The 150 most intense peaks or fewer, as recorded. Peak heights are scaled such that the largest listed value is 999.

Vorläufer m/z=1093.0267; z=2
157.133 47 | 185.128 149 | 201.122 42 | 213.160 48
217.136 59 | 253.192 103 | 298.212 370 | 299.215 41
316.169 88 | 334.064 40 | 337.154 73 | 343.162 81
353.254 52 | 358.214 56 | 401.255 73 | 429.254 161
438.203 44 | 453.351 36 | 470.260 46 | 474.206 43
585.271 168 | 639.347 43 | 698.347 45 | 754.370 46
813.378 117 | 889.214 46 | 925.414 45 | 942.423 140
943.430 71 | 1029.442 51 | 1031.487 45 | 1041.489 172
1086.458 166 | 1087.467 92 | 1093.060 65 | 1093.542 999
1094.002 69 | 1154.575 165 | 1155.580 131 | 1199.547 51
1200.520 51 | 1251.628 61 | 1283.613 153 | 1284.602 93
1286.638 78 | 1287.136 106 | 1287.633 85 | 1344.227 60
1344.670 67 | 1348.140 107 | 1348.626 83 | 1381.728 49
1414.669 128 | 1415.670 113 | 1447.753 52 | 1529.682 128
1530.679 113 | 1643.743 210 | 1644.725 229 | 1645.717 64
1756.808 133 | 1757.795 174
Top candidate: LALMLNDMELVEDIFTSCK - 99%
Formula: C95H157N21O31S3
Calculated mass: 2184.0517 Da
Precursor mass error: -5.9 ppm
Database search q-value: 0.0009
Order taken from the database: L1-A2, S17-K19
Fragment assignments: y3 (337.154), y4 (438.203), y5 (585.271), y6 (698.347), y7 (813.378), y8 (942.423), y9 (1041.489), y10 (1154.575), y11 (1283.613), y12 (1414.669), y13 (1529.682), y14 (1643.743), y15 (1756.808), b2 (185.128), b3 (298.212), b4 (429.254), b9 (1031.487), b6-17 (639.347), b7-17 (754.370), a2 (157.133), a4 (401.255), internal-LV (213.160), internal-ALM (316.169), internal-LND (343.162), internal-LML (358.214), b3+i (299.215), y8+i (943.430), y10+i (1155.580), y12+i (1415.670), y13+i (1530.679)

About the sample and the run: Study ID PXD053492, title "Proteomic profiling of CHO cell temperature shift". The sample comes from Cricetulus griseus. Conditions of this sample: strain: CHO-K1 (monoclonal antibody producing); material: cells; medium: SFM-II; treatment: 37 °C (no shift). Peptides were generated by digestion with trypsin. The mass spectrometer used was Orbitrap Eclipse, with HCD as the fragmentation method.